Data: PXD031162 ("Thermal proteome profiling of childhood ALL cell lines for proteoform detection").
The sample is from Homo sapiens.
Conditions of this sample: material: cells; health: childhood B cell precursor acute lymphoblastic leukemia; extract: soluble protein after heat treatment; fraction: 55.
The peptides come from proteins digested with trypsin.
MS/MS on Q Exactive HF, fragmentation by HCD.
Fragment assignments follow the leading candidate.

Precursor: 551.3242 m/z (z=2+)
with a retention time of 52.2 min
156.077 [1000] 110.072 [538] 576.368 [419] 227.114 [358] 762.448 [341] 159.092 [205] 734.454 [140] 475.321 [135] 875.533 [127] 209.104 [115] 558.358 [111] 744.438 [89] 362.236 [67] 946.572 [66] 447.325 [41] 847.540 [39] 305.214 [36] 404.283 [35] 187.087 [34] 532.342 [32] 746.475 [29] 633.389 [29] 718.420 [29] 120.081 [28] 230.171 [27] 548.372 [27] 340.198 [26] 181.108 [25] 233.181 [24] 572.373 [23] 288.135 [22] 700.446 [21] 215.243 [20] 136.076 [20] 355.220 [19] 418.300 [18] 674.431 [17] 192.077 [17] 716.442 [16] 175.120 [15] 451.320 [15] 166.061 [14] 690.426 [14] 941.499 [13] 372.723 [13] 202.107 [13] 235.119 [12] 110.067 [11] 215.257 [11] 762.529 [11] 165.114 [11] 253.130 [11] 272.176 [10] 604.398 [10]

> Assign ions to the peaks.
H immonium 110.072; y1 156.077; W immonium 159.092; y2-H2O 209.104; y2 227.114; internal TW 288.135; cleaved tag 305.214; y3 340.198; b1 362.236; a2 447.325; b2 475.321; a3 548.372; b3-H2O 558.358; b3 576.368; a4 734.454; b4-H2O 744.438; b4 762.448; a5 847.540; b5 875.533; b6 946.572

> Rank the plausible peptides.
(tmtpro)-GLTWIAH (0.99)

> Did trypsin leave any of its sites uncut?
Count: 0.

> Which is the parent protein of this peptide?
Pogo transposable element with ZNF domain (POGZ, Q7Z3K3), residues 849 to 855.

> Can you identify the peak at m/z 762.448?
The annotation at m/z 762.448 is b4, which stands for the first 4 residues (GLTW), charge 1+.

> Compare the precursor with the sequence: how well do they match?
The calculated m/z equals 551.3224; accordingly, the error equals +3.2 ppm.